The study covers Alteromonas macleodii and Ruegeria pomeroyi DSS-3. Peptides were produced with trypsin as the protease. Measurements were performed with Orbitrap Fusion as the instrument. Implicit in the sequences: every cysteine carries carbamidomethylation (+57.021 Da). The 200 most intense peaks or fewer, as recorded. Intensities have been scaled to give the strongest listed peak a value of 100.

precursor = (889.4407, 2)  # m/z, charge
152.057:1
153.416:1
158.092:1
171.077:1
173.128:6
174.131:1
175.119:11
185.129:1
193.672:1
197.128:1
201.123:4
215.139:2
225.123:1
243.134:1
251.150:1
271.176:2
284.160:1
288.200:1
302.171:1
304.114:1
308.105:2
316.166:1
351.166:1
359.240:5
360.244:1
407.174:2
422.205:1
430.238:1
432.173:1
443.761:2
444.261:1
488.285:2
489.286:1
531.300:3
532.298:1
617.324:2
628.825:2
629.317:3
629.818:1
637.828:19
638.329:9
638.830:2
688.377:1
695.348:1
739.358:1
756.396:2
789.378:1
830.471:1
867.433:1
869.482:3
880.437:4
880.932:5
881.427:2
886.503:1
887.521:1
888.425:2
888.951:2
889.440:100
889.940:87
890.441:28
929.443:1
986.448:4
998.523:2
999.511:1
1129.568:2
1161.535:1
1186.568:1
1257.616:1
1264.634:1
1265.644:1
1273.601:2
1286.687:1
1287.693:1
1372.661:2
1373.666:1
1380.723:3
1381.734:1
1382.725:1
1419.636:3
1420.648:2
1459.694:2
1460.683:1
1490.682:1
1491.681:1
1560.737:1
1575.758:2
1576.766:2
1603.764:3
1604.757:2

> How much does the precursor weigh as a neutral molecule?
1776.867 Da = 2 × (m/z − 1.00728).

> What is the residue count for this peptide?
The peptide has 15 residues.

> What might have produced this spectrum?
1. SLTSDQMELREEAIR: near certain

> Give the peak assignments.
y1 175.12, y2 288.20, y3 359.24, y4 488.29, y5 617.32, y7 886.50, y7(2+) 443.76, y10(2+) 637.83, y11(2+) 695.35, y13(2+) 789.38, b2 201.12, b3 302.17, b10 1161.54, b12 1419.64, b13 1490.68, b14 1603.76, y1-NH3 158.09, y2-NH3 271.18, y6-NH3 756.40, y7-NH3 869.48, y8-NH3 998.52, y9-NH3 1129.57, y10-NH3 1257.62, y10-H2O(2+) 628.83, y10-NH3(2+) 629.32, y11-NH3 1372.66, y12-NH3 1459.69, y13-NH3 1560.74, b3-H2O 284.16, a2 173.13, a14 1575.76, precursor-H2O(2+) 880.44, precursor-NH3(2+) 880.93, precursor(2+) 889.44, int(AI) 185.13, int(LT-H2O) 197.13, int(LT) 215.14, int(EL-H2O) 225.12, int(EL) 243.13, int(TSD) 304.11, int(TSDQ) 432.17, a2+i 174.13, y3+i 360.24, y7(2+)+i 444.26, y4+i 489.29, y10-NH3(2+)+i 629.82, y10(2+)+i 638.33, y10(2+)+2i 638.83, precursor-NH3(2+)+i 881.43, precursor(2+)+i 889.94, precursor(2+)+2i 890.44, y11-NH3+i 1373.67, b13+i 1491.68, a14+i 1576.77, b14+i 1604.76
Looks chimeric with: FCVVSTVGPEGTDASPR, 2+, precursor 889.92. Ions: b2 308.11, b3 407.17, y4 430.24, y10 986.45, y12 1186.57, y13 1273.60, b14 1420.65